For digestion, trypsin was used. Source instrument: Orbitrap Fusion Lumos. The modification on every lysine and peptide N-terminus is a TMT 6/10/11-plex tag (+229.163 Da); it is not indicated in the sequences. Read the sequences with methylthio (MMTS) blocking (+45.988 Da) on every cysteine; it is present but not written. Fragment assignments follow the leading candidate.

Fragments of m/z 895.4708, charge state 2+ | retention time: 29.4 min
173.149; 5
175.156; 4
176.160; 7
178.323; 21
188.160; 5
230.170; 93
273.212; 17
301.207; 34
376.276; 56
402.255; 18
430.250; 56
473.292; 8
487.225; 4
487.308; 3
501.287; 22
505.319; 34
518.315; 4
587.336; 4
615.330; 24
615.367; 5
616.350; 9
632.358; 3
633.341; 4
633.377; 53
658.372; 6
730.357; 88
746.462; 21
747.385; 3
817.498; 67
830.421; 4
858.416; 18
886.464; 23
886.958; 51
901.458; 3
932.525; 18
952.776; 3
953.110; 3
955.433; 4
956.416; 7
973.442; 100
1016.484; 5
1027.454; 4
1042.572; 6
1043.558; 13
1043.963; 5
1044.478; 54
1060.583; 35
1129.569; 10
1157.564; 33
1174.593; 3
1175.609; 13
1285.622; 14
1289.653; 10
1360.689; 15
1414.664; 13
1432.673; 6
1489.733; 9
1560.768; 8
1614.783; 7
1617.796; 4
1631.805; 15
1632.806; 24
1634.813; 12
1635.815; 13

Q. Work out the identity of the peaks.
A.
| m/z | ion |
|---|---|
| 376.276 | y1 |
| 505.319 | y2 |
| 633.377 | y3 |
| 746.462 | y4 |
| 817.498 | y5 |
| 932.525 | y6 |
| 1060.583 | y7 |
| 1175.609 | y8 |
| 1289.653 | y9 |
| 1360.689 | y10 |
| 1489.733 | y11 |
| 301.207 | b1 |
| 430.250 | b2 |
| 501.287 | b3 |
| 615.330 | b4 |
| 730.357 | b5 |
| 858.416 | b6 |
| 973.442 | b7 |
| 1044.478 | b8 |
| 1157.564 | b9 |
| 1285.622 | b10 |
| 1414.664 | b11 |
| 487.308 | y2-H2O |
| 615.367 | y3-H2O |
| 616.350 | y3-NH3 |
| 1042.572 | y7-H2O |
| 1043.558 | y7-NH3 |
| 955.433 | b7-H2O |
| 956.416 | b7-NH3 |
| 1027.454 | b8-NH3 |
| 273.212 | a1 |
| 402.255 | a2 |
| 473.292 | a3 |
| 587.336 | a4 |
| 830.421 | a6 |
| 1016.484 | a8 |
| 1129.569 | a9 |
| 886.464 | parent-H2O 2+ |
| 886.958 | parent-NH3 2+ |
| 230.170 | tag ion |

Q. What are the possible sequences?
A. AEANDQDAIQEK [99%]

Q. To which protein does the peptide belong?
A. Myotilin (Myot, Q9JIF9), residues 233 to 244.